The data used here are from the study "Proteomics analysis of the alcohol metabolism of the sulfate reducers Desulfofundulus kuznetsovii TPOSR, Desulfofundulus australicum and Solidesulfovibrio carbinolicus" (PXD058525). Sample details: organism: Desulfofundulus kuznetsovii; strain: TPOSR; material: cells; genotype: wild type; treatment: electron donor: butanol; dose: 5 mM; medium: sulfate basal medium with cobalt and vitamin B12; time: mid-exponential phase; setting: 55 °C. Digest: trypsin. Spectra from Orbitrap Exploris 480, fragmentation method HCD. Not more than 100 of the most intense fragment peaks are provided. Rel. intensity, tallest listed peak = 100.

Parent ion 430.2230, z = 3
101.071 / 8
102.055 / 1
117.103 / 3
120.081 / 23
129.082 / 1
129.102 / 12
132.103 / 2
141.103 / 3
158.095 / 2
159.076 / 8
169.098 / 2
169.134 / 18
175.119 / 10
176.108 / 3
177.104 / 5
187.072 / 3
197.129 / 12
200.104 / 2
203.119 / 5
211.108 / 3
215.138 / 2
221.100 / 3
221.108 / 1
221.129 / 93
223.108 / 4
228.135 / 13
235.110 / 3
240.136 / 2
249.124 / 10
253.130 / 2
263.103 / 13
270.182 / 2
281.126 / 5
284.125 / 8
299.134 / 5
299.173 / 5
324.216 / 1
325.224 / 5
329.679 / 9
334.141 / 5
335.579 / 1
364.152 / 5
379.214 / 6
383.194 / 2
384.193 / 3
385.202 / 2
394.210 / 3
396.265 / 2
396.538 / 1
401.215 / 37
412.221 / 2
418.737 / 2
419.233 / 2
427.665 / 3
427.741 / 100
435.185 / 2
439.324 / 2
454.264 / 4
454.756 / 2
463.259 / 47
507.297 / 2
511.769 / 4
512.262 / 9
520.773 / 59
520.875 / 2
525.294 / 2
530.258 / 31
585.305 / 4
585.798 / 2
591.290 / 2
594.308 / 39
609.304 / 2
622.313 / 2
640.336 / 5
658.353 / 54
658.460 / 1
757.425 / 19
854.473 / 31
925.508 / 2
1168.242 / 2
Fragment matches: 175.119 is y1, 401.215 is y3, 530.258 is y4, 658.353 is y5, 329.679 is y5^2, 757.425 is y6, 379.214 is y6^2, 854.473 is y7, 427.741 is y7^2, 925.508 is y8, 463.259 is y8^2, 520.773 is y9^2, 594.308 is y10^2, 396.538 is y10^3, 249.124 is b2, 364.152 is b3, 435.185 is b4, 158.095 is y1-NH3, 384.193 is y3-NH3, 640.336 is y5-H2O, 418.737 is y7-H2O^2, 419.233 is y7-NH3^2, 511.769 is y9-H2O^2, 512.262 is y9-NH3^2, 585.305 is y10-H2O^2, 585.798 is y10-NH3^2, 221.129 is a2, 141.103 is internal AP-CO, 159.076 is internal DA-CO, 169.098 is internal AP, 169.134 is internal PV-CO, 187.072 is internal DA, 197.129 is internal PV, 235.110 is internal FD-CO, 263.103 is internal FD, 284.125 is internal DAP, 325.224 is internal PVK, 334.141 is internal FDA, 383.194 is internal DAPV, 454.264 is internal PVKE, 102.055 is imm. E, 120.081 is imm. F
Candidate sequences:
* TFDAPVKEPER: 0.99
Modifications: none | Chemical formula: C57H89N15O19 | Matched intensity: 86% | Bond coverage: 9 of 10 | From protein: Aldehyde:ferredoxin oxidoreductase (SAMN02745219_01163, A0A1M6EA57) | Neutral mass: 1287.647 Da | Termini: one end was not made by the enzyme | Order not fixed by the main ion series: P9-E10